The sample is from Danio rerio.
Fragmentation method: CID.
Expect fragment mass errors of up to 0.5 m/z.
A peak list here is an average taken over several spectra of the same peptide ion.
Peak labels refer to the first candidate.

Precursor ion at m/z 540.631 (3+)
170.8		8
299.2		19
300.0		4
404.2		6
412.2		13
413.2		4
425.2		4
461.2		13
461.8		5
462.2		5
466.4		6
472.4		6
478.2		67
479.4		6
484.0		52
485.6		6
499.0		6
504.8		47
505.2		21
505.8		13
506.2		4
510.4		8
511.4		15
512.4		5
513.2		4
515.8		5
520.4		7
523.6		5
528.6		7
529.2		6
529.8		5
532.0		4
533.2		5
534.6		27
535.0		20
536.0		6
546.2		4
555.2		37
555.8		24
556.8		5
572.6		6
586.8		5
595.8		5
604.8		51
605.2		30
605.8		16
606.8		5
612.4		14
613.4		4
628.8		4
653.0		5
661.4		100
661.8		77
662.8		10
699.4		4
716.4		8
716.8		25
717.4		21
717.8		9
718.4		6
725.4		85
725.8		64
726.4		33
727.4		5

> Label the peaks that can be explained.
661.4 y5 | 461.2 y7++ | 504.8 y8++ | 555.2 y9++ | 604.8 y10++ | 661.8 y11++ | 725.4 y12++ | 484.0 y12+++ | 299.2 b3 | 412.2 b4 | 511.4 b5 | 612.4 b6 | 699.4 b7 | 716.4 y12-H2O++ | 535.0 precursor-H2O+++ | 413.2 b4 isotope | 512.4 b5 isotope | 613.4 b6 isotope

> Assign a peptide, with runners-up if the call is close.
{"GIQIVTSPYTIHYK": "99%"}

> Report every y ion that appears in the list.
y5, y7, y8, y9, y10, y11 and y12.

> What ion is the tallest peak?
m/z 661.4 is y5: the last 5 residues (TIHYK), charge 1+.

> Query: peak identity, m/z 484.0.
m/z 484.0 is assigned as y12+++, that is, the last 12 residues (QIVTSPYTIHYK), charge 3+.